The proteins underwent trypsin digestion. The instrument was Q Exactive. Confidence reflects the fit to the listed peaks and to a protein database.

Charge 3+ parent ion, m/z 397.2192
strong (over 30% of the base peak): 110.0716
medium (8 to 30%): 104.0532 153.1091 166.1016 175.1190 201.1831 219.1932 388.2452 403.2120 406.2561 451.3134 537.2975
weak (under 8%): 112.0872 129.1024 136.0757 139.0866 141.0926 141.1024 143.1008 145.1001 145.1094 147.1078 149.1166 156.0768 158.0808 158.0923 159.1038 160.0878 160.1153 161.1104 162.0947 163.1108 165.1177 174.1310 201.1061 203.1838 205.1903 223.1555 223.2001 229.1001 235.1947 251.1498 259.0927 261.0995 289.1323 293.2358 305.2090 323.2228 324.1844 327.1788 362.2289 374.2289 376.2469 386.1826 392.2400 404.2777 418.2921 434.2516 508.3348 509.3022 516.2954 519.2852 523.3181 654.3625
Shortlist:
1) [+304.2054]-TMHLPMR, 99%
Mods: an iTRAQ 8-plex tag on the N-terminus | Formula: C44[13C]7H88N15[15N]O12S2 | Theoretical neutral mass: 1188.6414 Da | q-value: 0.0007 | Species: Ctenopharyngodon idella | Observed mass: 1188.636 Da
Fragment annotation: 175.1190 (y1 +R) | 403.2120 (y3 +PM) | 516.2954 (y4 +L) | 327.1788 (y5++ +H) | 406.2561 (b1 +[+304.2054]-T) | 537.2975 (b2 +M) | 158.0923 (y1-NH3) | 289.1323 (y2-NH3) | 386.1826 (y3-NH3) | 519.2852 (b2-H2O) | 509.3022 (a2) | 201.1061 (int PM-CO) | 223.1555 (int HL-CO) | 229.1001 (int PM) | 251.1498 (int HL) | 104.0532 (imm. M) | 110.0716 (imm. H) | 112.0872 (imm. R-NH3) | 305.2090 (whole tag)